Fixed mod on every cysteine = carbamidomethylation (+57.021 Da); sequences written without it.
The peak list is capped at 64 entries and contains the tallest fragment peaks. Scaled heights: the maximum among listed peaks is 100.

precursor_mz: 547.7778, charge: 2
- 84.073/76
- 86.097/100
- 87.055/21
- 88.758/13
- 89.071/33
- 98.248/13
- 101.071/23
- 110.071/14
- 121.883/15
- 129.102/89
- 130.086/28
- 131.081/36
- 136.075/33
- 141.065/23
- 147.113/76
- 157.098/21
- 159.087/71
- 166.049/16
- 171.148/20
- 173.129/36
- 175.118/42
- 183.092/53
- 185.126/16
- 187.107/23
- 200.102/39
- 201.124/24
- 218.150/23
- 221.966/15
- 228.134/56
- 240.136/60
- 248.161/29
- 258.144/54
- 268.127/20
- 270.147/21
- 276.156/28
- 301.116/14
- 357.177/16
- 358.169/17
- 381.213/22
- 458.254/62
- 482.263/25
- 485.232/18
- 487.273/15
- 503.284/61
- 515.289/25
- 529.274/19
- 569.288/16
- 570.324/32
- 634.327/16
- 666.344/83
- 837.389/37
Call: ASVGNPSTYAK [0.99]
Monoisotopic mass: 1093.5404 Da | Intensity explained: 36% | Backbone bonds with an ion: 7 of 10 | Protein match: Cyclic-di-AMP phosphodiesterase (SPD_2032, A0A0H2ZQZ4) | Species: Streptococcus pneumoniae | Measured neutral mass: 1093.541 Da | Order not shown by the fragments: A1-V3, G4-N5
Fragment annotation: 147.113 = y1 | 218.150 = y2 | 381.213 = y3 | 482.263 = y4 | 569.288 = y5 | 666.344 = y6 | 258.144 = b3 | 129.102 = y1-H2O | 130.086 = y1-NH3 | 201.124 = y2-NH3 | 141.065 = b2-H2O | 240.136 = b3-H2O | 131.081 = a2 | 358.169 = int(SVGN) | 87.055 = imm(N) | 136.075 = imm(Y)

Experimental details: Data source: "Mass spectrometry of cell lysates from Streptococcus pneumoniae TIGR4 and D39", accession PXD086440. The study's record names Streptococcus pneumoniae TIGR4 and Streptococcus pneumoniae D39. Sample details: strain: TIGR4; genotype: wild type; material: cell lysate; extract: size-exclusion fractions 4-5, >10 kDa, SDS-PAGE band. The proteins were cleaved with trypsin. Run on Q Exactive HF.